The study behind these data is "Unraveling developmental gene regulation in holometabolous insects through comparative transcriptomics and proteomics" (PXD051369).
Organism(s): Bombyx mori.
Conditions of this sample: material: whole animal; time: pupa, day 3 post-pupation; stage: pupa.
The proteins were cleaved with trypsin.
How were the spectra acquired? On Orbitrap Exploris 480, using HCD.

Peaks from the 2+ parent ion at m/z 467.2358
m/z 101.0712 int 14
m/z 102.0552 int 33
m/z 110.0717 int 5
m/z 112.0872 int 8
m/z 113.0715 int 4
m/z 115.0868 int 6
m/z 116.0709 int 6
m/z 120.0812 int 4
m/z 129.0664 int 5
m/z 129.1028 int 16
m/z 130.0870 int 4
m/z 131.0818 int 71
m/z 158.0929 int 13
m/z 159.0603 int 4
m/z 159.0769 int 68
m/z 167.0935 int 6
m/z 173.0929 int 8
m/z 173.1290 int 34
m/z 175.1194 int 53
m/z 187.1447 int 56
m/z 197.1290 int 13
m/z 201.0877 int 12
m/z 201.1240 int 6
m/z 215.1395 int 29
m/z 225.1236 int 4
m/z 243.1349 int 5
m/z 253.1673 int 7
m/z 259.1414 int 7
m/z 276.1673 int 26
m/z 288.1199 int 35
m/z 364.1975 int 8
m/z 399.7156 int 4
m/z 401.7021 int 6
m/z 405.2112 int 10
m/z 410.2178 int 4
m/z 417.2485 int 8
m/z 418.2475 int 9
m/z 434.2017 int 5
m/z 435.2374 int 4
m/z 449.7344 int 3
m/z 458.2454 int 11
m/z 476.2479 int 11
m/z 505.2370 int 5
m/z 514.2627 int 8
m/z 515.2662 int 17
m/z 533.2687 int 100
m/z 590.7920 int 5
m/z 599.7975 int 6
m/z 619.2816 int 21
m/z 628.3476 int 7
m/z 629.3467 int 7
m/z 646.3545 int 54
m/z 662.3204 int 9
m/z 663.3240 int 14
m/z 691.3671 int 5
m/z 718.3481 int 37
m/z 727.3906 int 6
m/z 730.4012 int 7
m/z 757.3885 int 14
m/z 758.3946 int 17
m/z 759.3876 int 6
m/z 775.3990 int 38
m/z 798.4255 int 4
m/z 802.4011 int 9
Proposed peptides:
1. SAELGAETR, 99%
PTMs: none; Elemental formula: C37H64N12O16; Intensity explained: 60%; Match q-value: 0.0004; Protein: Laminin subunit gamma-1 (A0A8R2ALQ3); Location: 186-194; Organism: Bombyx mori; Neutral mass: 932.457 Da; Residues whose order the peaks leave open: S1-A2
Ions assigned:
533.27: y5
131.08: a2
159.08: b2
646.35: y6
175.12: y1
775.40: y7
288.12: b3
102.06: imm E
215.14: EL-CO internal
276.17: y2
757.39: y7-H2O
101.07: GA-CO internal
158.09: y1-NH3
201.09: AE internal
476.25: y4
405.21: y3
112.09: imm R-NH3
173.09: AE-CO internal
259.14: y2-NH3
628.35: y6-H2O
129.07: GA internal
243.13: EL internal
225.12: EL-H2O internal